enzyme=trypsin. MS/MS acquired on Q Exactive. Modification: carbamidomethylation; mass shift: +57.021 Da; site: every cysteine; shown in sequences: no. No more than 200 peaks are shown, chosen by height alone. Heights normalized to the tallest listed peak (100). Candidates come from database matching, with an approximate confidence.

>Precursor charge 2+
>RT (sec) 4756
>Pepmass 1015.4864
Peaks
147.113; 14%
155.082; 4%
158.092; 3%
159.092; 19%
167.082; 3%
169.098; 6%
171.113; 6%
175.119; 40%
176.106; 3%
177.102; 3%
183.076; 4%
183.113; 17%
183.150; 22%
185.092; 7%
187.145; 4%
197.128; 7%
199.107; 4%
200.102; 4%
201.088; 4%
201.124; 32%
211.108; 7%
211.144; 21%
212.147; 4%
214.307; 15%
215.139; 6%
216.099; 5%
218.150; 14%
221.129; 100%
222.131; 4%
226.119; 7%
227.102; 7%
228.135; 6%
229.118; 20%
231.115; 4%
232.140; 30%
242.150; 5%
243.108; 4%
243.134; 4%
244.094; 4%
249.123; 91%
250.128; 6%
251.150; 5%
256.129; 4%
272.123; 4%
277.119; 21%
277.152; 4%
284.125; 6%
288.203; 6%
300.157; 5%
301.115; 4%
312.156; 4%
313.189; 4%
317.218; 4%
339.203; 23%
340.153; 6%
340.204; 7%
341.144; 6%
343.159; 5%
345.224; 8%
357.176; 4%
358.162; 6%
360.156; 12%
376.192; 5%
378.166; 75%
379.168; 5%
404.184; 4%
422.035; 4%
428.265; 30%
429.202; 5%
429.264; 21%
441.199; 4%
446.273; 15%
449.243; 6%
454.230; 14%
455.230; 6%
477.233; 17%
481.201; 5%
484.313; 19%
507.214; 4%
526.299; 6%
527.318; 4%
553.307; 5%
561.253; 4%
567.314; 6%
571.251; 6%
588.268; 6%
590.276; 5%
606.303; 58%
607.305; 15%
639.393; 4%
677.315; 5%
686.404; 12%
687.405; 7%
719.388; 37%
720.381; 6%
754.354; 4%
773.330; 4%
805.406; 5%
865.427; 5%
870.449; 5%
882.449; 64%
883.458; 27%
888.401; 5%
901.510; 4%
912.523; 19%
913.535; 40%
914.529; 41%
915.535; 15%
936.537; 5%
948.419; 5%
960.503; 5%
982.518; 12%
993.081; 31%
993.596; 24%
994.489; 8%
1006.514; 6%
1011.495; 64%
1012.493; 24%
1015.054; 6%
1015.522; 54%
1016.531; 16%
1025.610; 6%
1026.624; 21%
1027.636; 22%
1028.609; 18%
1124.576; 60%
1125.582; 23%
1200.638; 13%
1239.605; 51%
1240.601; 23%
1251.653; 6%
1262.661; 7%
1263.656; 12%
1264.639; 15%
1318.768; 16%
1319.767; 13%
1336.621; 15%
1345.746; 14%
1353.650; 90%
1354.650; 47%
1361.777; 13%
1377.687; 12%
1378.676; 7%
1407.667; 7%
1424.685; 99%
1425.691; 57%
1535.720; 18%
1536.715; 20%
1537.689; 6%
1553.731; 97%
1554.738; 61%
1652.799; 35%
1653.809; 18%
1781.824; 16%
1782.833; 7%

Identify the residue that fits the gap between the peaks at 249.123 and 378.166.
The residue matching the gap of 129.043 is glutamate (E), residue mass 129.043.

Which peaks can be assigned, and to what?
y1 +R (175.119), y2 +G (232.140), y3 +L (345.224), y4 +T (446.273), y5 +C (606.303), y6 +I (719.388), y7 +Y (882.449), y8 +E (1011.495), y9 +L (1124.576), y10 +D (1239.605), y11 +N (1353.650), y13 +EA (1553.731), y14 +V (1652.799), y15 +E (1781.824), b2 +TF (249.123), b3 +E (378.166), b4 +V (477.233), b6 +EA (677.315), y1-NH3 (158.092), y4-H2O (428.265), y7-NH3 (865.427), y11-NH3 (1336.621), y12-NH3 (1407.667), y13-H2O (1535.720), b2-H2O (231.115), b3-H2O (360.156), b5-H2O (588.268), a2 (221.129), a4 (449.243), int LG (171.113), int EA-H2O (183.076), int TL-CO (187.145), int TL-H2O (197.128), int EA (201.088), int EV-CO (201.124), int EV-H2O (211.108), int TL (215.139), int EV (229.118), int LE (243.134), int FE (277.119), int VEA (300.157), int AND (301.115), int EVE-H2O (340.153), int NDL (343.159), int EVE (358.162), int EVEA (429.202), a2 isotope (222.131), b2 isotope (250.128), b3 isotope (379.168), y5 isotope (607.305), y7 isotope (883.458), y8 isotope (1012.493), y9 isotope (1125.582), y10 isotope (1240.601), y11 isotope (1354.650), y13-H2O isotope (1536.715), y13 isotope (1554.738), y14 isotope (1653.809), y15 isotope (1782.833)

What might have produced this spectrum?
TFEVEANDLEYICTLGR
Chance of being right: 0.90
Other contenders: none

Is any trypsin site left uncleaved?
None were missed.